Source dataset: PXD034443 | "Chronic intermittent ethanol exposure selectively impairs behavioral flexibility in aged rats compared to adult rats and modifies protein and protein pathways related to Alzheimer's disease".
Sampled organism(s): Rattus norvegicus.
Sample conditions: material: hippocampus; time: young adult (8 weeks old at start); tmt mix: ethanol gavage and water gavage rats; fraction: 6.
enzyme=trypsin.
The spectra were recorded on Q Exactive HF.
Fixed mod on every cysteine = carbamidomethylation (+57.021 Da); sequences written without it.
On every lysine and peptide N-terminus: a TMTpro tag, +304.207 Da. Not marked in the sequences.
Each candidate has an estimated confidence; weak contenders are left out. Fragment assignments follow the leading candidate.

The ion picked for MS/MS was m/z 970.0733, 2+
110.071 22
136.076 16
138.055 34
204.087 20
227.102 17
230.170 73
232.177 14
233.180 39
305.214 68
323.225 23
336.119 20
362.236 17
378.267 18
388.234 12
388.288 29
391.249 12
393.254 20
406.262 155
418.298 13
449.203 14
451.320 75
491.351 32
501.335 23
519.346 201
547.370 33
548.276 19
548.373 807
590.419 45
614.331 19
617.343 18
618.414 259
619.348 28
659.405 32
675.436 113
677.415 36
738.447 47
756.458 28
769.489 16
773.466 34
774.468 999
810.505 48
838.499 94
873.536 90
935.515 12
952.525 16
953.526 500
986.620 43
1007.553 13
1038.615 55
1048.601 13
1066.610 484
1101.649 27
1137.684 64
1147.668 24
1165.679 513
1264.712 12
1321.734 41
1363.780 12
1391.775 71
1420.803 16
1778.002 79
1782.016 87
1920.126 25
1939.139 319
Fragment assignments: 451.320 y1, 548.373 y2, 677.415 y3, 774.468 y4, 873.536 y5, 986.620 y6, 1101.649 y7, 1264.712 y8, 1321.734 y9, 1420.803 y10, 406.262 b1, 519.346 b2, 618.414 b3, 675.436 b4, 838.499 b5, 953.526 b6, 1066.610 b7, 1165.679 b8, 1391.775 b10, 659.405 y3-H2O, 756.458 y4-H2O, 501.335 b2-H2O, 935.515 b6-H2O, 1048.601 b7-H2O, 1147.668 b8-H2O, 378.267 a1, 491.351 a2, 590.419 a3, 810.505 a5, 1038.615 a7, 1137.684 a8, 1363.780 a10, 1939.139 p, 227.102 int(PE), 336.119 int(GYD), 449.203 int(GYDL), 136.076 immonium Y, 305.214 whole tag
Best candidate: TLVGYDLVPEPK
Reliability: 99%
Runners-up: n/a
Chemical formula: C78[13C]14H149N15[15N]4O25 | Calculated monoisotopic mass: 1938.1323 Da | Backbone bonds with an ion: 11 of 11 | Neutral mass: 1938.132 Da | Cleavage: one end was not made by the enzyme | Stretches of unproven order: none